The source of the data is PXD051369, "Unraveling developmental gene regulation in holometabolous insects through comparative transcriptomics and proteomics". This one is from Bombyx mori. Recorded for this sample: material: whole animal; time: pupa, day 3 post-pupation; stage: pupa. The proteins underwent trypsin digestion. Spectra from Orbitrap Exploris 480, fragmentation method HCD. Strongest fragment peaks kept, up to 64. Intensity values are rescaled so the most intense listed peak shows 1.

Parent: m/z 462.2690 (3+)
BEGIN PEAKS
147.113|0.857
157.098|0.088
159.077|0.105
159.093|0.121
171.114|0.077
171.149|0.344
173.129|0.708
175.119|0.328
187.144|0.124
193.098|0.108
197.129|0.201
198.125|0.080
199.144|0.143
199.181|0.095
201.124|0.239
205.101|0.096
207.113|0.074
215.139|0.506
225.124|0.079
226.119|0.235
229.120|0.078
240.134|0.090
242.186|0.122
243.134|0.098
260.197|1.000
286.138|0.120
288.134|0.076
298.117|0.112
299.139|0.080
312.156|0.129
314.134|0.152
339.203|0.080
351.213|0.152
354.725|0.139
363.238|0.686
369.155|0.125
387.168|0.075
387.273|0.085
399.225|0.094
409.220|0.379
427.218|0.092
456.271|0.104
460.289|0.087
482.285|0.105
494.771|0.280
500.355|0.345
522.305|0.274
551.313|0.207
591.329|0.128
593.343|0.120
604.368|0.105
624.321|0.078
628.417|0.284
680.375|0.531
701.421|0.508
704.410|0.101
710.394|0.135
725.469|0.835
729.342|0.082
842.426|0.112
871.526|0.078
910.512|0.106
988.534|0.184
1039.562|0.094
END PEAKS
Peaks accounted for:
147.113,y(1)+ +K
604.368,y(5)+
701.421,y(6)+ +P
351.213,y(6)++
871.526,y(8)+ +AV
199.144,b(2)+ +VV
171.149,a(2)+
159.093,Imm-W
Proposed sequence: VVEWAVPSEIKK
Estimated confidence: 90%
Chemical formula: C65H105N15O18; Precursor mass error: +6.5 ppm; Share of listed intensity explained: 17%; Backbone bonds with an ion: 5 of 11; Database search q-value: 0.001; From protein: Aspartate decarboxylase (H9JRC8); Species: Bombyx mori